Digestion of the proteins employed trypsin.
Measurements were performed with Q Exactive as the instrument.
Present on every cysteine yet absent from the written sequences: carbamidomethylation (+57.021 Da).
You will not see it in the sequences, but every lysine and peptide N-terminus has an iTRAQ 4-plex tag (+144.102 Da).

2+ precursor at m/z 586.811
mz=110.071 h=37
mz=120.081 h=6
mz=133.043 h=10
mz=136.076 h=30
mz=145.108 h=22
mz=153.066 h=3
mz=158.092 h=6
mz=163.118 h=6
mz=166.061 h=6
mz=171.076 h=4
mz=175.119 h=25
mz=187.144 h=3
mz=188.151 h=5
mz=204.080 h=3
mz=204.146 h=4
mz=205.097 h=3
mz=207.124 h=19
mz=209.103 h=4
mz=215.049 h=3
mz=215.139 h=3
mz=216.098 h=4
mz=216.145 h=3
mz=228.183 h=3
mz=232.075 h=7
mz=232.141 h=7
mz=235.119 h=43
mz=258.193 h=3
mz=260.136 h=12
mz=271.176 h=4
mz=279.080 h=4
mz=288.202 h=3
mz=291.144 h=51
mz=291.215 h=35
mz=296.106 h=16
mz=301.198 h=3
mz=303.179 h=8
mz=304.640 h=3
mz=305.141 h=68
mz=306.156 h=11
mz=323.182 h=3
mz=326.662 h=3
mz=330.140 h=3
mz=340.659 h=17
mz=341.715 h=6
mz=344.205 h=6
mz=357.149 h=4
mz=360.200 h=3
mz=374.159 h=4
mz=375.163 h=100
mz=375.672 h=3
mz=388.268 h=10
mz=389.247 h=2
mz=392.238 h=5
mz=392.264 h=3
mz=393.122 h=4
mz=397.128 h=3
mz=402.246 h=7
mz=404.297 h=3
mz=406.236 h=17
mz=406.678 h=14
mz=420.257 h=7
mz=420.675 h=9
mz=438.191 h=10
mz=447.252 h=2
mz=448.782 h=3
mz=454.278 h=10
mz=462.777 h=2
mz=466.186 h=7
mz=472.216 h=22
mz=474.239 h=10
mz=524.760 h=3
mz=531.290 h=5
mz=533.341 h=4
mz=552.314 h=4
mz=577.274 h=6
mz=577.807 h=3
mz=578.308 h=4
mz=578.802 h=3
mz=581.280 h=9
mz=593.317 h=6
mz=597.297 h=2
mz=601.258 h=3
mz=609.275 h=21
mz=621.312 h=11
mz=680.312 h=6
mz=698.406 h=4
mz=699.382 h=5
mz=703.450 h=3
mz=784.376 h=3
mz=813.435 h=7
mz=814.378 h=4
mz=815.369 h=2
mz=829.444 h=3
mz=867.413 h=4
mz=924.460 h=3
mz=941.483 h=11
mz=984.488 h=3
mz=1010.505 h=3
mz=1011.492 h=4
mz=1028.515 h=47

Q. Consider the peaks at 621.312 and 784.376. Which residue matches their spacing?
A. Peak-to-peak difference 163.064; matches tyrosine (Y), residue mass 163.063.

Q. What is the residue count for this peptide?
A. It contains 8 residues.

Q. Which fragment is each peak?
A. 136.076: immonium Y, 175.119: y1, 145.108: intact tag, 621.312: b4, 941.483: y7, 474.239: b3, 232.141: b1, 120.081: immonium F, 593.317: a4, 158.092: y1-NH3, 699.382: y5, 204.146: a1, 552.314: y4, 271.176: y2-NH3, 867.413: b6-H2O, 578.308: precursor-H2O 2+ iso1, 288.202: y2, 924.460: y7-NH3, 784.376: b5, 360.200: b2, 577.807: precursor-H2O 2+, 389.247: y3

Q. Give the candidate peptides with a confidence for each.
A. SQNFYTLR, very strong

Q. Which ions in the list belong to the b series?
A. b1, b2, b3, b4 and b5.

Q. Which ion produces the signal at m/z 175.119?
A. The peak at m/z 175.119 belongs to y1, i.e. the last residue (R), charge 1+.